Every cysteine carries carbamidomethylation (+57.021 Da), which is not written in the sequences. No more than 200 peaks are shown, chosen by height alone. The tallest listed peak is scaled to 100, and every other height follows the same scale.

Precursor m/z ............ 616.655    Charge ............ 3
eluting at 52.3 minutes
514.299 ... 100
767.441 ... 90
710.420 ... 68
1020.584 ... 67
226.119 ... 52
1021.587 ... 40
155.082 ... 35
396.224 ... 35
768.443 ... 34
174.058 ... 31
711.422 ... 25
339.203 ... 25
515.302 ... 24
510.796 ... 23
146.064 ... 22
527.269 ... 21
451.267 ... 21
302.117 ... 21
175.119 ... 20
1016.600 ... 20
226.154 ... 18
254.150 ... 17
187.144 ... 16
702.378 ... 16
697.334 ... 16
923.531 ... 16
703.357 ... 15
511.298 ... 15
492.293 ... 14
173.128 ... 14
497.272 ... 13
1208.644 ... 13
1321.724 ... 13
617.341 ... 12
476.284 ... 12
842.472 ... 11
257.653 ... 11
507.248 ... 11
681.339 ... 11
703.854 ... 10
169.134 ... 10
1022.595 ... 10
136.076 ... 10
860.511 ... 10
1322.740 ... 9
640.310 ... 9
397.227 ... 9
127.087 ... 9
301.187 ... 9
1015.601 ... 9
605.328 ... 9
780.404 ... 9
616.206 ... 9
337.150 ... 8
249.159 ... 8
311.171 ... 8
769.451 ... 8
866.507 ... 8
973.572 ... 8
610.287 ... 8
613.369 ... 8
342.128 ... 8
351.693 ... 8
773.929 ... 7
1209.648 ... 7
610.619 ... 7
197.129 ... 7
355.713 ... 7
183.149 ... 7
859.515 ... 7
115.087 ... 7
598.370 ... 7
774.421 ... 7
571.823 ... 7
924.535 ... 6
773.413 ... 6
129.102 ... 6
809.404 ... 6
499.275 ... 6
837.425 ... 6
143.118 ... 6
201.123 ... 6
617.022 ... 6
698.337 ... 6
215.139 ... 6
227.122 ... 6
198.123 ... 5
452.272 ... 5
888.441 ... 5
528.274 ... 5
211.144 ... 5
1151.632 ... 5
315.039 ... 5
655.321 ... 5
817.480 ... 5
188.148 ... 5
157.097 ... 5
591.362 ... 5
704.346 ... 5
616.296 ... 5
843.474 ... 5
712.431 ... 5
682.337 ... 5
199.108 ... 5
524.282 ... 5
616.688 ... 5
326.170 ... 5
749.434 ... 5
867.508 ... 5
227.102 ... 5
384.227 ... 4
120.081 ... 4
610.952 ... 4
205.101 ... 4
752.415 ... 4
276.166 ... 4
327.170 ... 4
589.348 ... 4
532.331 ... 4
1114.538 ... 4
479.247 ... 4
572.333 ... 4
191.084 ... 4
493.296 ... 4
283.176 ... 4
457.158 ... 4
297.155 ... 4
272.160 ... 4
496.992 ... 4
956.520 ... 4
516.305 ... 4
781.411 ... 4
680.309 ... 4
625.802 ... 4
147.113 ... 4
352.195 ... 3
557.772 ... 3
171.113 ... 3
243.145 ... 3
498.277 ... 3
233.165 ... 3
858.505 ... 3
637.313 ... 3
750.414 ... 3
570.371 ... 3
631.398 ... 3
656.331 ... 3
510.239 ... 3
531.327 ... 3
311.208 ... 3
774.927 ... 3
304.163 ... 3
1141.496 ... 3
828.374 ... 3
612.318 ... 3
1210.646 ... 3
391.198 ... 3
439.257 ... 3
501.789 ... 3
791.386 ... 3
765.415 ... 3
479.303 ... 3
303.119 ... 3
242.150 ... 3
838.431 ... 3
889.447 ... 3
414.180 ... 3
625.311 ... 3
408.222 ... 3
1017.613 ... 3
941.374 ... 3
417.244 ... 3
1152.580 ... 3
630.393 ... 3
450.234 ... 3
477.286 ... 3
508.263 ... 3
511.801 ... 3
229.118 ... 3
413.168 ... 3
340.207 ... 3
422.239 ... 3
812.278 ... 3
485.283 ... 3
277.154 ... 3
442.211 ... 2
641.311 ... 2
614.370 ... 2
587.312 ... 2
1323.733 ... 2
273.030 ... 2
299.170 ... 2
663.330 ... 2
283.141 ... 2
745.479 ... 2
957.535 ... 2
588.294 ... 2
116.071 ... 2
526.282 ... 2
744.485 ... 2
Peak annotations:
y1	175.119
y2	304.163
y3	417.244
y4	514.299
y4++	257.653
y5	613.369
y6	710.420
y6++	355.713
y7	767.441
y7++	384.227
y8	866.507
y9	923.531
y10	1020.584
y10++	510.796
y11	1151.632
y12	1208.644
y13	1321.724
y15++	773.929
b1	174.058
b2	302.117
b5	640.310
b6	697.334
b7	828.374
y4-NH3	497.272
y7-H2O	749.434
y7-NH3	750.414
y10-H2O++	501.789
y15-NH3++	765.415
b6-NH3	680.309
a1	146.064
a5	612.318
int PG-CO	127.087
int GV-CO	129.102
int LG-CO	143.118
int PG	155.082
int GV	157.097
int PV-CO	169.134
int LG	171.113
int PL-CO	183.149
int PV	197.129
int QP-CO	198.123
int PL	211.144
int QP	226.119
int QL	242.150
int PGV	254.150
int QLG	299.170
int PGVG	311.171
int PQL	339.203
int PQLG	396.224
int PGVGP	408.222
int VPLE	439.257
int QP isotope	227.122
b2 isotope	303.119
int PQL isotope	340.207
int PQLG isotope	397.227
y4-NH3 isotope	498.277
y10++ isotope	511.298
y10++ 2nd isotope	511.801
y4 isotope	515.302
y4 2nd isotope	516.305
y5 isotope	614.370
b5 isotope	641.311
b6 isotope	698.337
y6 isotope	711.422
y6 2nd isotope	712.431
y7 isotope	768.443
y7 2nd isotope	769.451
y8 isotope	867.508
y9 isotope	924.535
y10 isotope	1021.587
y10 2nd isotope	1022.595
y12 isotope	1209.648
y12 2nd isotope	1210.646
Possible sequences:
1. (ac)-MQPQLGMPGVGPVPLER (99%)
Modifications: acetylation on the N-terminus
Chemical formula: C81H134N22O23S2
Theoretical neutral mass: 1846.9434 Da
Intensity explained: 60%
Backbone bonds with an ion: 15 of 16
Source protein: Cleavage stimulation factor subunit 2 tau variant (CSTF2T, Q9H0L4)
Protein's organism: Homo sapiens

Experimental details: Taxonomy: Homo sapiens. Tandem mass spectra were obtained by HCD.